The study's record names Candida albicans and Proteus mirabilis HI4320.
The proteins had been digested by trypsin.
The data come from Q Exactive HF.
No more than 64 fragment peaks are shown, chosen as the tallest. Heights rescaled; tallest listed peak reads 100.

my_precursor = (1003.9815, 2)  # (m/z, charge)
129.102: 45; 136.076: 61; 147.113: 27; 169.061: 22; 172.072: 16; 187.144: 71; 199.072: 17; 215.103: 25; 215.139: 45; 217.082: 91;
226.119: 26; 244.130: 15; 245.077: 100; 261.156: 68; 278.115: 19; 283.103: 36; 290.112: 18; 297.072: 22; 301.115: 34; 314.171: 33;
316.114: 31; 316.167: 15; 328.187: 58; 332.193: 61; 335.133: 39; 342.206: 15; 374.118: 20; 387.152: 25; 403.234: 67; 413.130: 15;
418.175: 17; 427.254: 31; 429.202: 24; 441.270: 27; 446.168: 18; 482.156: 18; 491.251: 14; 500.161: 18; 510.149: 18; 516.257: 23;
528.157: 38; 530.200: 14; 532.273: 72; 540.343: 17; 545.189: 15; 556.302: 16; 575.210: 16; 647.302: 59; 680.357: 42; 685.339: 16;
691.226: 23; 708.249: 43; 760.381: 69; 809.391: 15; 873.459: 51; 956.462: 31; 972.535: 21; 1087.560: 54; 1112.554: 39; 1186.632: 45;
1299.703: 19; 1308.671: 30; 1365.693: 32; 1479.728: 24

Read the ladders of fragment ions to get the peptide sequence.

The precursor has m/z 1003.9815 and charge 2+, which gives a neutral mass of 2005.948 Da.

y ladder as read from the C-terminus, with water plus a proton (19.018) as the base:
y1 147.113: +128.095 = K
y2 261.156: +114.043 = N
y3 332.193: +71.037 = A
y4 403.234: +71.041 = A
y5 532.273: +129.039 = E
y6 647.302: +115.029 = D
y7 760.381: +113.079 = L/I
y8 873.459: +113.078 = L/I
y9 972.535: +99.076 = V
y10 1087.560: +115.025 = D
y11 1186.632: +99.072 = V
y12 1299.703: +113.071 = L/I
From the final y ion to the whole peptide (MH+): 707.25 = a gap, left open

For the b series, read from the N-terminus and start from a proton (1.007):
b2 245.077: +244.070 = perhaps D + E, or M(+15.99) + P (order unknown)
b3 374.118: +129.041 = E
b5 545.189: +171.071 = perhaps G + N (order unknown)
b6 708.249: +163.060 = Y

Together the steps give {244.070}E{171.071}YLVDVLLDEAANK, with each open stretch written as its mass. Mass does not tell L from I, so L stands for either.

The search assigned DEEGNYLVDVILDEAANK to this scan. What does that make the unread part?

DE weighs 244.070, for the gap of 244.070.
GN weighs 171.064, for the gap of 171.071.
Total: 2005.948 Da calculated, 2005.948 Da from the precursor.

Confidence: almost certain
Annotated peaks:
ion	m/z
y1+	147.113
y2+	261.156
y3+	332.193
y4+	403.234
y5+	532.273
y6+	647.302
y7+	760.381
y8+	873.459
y9+	972.535
y10+	1087.560
y11+	1186.632
y12+	1299.703
b2+	245.077
b3+	374.118
b5+	545.189
b6+	708.249
y1-H2O+	129.102
y2-NH3+	244.130
b4-H2O+	413.130
b5-NH3+	528.157
b6-NH3+	691.226
a2+	217.082
internal GN	172.072
internal VD	215.103
internal NY	278.115
internal EGN-H2O	283.103
internal EGN	301.115
internal VDV	314.171
internal EEG	316.114
internal LVD	328.187
internal GNY	335.133
internal DEAA	387.152
internal LVDV	427.254
internal DVIL	441.270
internal YLVD	491.251
imm. Y	136.076